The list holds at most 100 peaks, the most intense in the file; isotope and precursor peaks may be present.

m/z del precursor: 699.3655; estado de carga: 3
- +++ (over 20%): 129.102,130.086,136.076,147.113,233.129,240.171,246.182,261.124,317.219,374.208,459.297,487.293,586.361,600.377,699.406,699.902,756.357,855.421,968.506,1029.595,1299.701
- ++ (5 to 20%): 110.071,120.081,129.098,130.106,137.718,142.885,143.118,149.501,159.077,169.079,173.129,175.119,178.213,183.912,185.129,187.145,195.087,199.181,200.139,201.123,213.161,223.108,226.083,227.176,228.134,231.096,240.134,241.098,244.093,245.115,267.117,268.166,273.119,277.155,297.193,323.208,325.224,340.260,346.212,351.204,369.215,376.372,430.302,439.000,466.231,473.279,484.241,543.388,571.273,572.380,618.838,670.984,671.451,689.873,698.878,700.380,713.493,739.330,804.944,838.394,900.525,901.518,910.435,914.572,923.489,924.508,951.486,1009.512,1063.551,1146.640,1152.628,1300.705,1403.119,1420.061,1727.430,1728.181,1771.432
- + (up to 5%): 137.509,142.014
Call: no confident match
Measured neutral mass: 2095.075 Da

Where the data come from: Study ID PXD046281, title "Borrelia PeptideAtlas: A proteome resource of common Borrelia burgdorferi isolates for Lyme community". Biological source: Borreliella burgdorferi. Experimental condition: run type: fraction series; strain: B31-5A4; extract: total proteome, high pH reversed-phase fractionation; fraction: fraction 8.